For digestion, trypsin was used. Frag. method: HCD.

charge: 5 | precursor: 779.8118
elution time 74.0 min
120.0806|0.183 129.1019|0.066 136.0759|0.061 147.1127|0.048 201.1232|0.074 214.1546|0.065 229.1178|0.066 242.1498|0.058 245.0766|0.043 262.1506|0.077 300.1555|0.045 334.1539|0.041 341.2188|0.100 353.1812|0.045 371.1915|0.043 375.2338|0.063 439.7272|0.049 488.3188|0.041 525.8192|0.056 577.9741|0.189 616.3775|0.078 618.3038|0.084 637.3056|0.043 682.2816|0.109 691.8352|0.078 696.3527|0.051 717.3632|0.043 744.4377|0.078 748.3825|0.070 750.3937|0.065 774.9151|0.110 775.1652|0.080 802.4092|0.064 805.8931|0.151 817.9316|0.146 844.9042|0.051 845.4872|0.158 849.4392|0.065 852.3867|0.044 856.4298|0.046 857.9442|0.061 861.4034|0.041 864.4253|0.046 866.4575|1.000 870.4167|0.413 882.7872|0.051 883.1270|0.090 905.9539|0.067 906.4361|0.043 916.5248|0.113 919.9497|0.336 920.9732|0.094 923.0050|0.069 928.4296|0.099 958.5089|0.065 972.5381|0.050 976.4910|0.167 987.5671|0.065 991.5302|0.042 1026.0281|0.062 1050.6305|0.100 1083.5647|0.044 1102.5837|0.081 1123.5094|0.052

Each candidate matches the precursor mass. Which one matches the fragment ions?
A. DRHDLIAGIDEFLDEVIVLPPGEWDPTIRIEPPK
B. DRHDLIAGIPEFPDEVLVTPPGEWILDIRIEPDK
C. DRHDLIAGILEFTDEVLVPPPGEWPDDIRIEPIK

Choice A, DRHDLIAGIDEFLDEVIVLPPGEWDPTIRIEPPK. The b and y ion matches total 21 for A, 5 for B and 5 for C.

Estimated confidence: confident, 99%
Assigned peaks:
866.4575: y15++
870.4167: b15++
919.9497: b16++
577.9741: y15+++
120.0806: imm F
976.4910: b17++
805.8931: b14++
817.9316: y14++
682.2816: int. PPGEWD
1050.6305: y9
341.2188: y3
618.3038: b11++
691.8352: b12++
748.3825: b13++
923.0050: y16++
129.1019: y1-H2O
750.3937: b6
1026.0281: b18++
857.9442: y15-NH3++
242.1498: int. IAG
525.8192: y9++
972.5381: y17++
439.7272: b8++
147.1127: y1
637.3056: b5
245.0766: int. DE
991.5302: b9
861.4034: b15-H2O++
Probably co-isolated: EVAAFAQFGSDLDAATQQLLSR [z=3] - b2 229.1178, y2 262.1506, b3 300.1555, b4 371.1915, y3 375.2338, y4 488.3188, y5 616.3775, y6 744.4377, y7 845.4872, b8 864.4253, y8 916.5248, y10 1102.5837, b11 1123.5094